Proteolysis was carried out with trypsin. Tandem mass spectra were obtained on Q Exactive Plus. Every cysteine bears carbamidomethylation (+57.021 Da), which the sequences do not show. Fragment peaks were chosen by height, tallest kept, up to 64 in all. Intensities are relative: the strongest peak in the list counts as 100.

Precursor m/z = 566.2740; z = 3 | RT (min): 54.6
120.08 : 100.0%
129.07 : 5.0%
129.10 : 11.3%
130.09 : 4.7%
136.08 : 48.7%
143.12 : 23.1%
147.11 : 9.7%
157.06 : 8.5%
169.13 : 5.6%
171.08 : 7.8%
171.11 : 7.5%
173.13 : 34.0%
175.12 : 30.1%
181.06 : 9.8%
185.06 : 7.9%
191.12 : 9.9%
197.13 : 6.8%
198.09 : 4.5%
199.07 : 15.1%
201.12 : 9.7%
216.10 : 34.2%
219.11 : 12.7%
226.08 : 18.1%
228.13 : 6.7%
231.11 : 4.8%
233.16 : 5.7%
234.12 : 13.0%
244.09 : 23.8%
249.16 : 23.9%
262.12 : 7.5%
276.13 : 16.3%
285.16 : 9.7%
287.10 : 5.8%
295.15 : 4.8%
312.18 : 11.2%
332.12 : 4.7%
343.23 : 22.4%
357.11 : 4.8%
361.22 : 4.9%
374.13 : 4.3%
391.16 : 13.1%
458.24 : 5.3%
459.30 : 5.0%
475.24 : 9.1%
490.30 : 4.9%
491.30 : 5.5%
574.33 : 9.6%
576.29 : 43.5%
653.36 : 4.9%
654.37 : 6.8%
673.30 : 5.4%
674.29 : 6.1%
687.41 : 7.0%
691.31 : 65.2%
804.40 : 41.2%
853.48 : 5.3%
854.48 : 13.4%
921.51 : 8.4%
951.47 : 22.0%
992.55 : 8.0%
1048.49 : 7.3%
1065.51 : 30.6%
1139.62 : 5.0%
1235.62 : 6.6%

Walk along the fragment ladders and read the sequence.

The neutral mass is 1695.800 Da for the 3+ precursor at m/z 566.2740.

y series | from C-terminus | start H2O + H+ (19.018):
y1 175.12: +156.10 = R
y2 312.18: +137.06 = H
y3 475.24: +163.06 = Y
y4 576.29: +101.05 = T
y5 691.31: +115.02 = D
y6 804.40: +113.09 = L/I
y7 951.47: +147.07 = F
y8 1065.51: +114.04 = N
y10 1235.62: +170.11 = a gap consistent with A + V, or G + L/I
The last y ion falls 461.19 short of MH+, which corresponds to a stretch of undetermined residues

In the b series, reading runs from the N-terminus and begins at a proton (1.007):
b2 244.09: +243.08 = a gap consistent with D + Q, or E + N, or G + W
b3 391.16: +147.07 = F

Across the two ladders, b 391.16 to the complement of y 1235.62: 71.03 = A

Putting the steps together: [243.08 Da]FA[170.11 Da]NFLDTYHR. This is not a full sequence. L is written for L/I.

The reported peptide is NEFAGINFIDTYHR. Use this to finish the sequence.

243.08 = NE (calculated 243.086)
170.11 = GI (calculated 170.106)
The peptide's calculated mass is 1695.801 Da.

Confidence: 99%
What each peak is: 120.08 is imm(F); 691.31 is y5; 136.08 is imm(Y); 576.29 is y4; 804.40 is y6; 216.10 is a2; 1065.51 is y8; 175.12 is y1; 244.09 is b2; 143.12 is int. GI-CO; 951.47 is y7; 226.08 is b2-H2O; 276.13 is int. FAG; 391.16 is b3; 234.12 is int. NF-CO; 219.11 is int. FA; 312.18 is y2; 191.12 is int. FA-CO; 285.16 is int. GIN; 475.24 is y3; 171.11 is int. GI; 262.12 is int. NF; 1048.49 is y8-NH3; 228.13 is int. IN; 1235.62 is y10; 674.29 is y5-NH3; 673.30 is y5-H2O; 129.07 is int. AG; 295.15 is y2-NH3; 374.13 is b3-NH3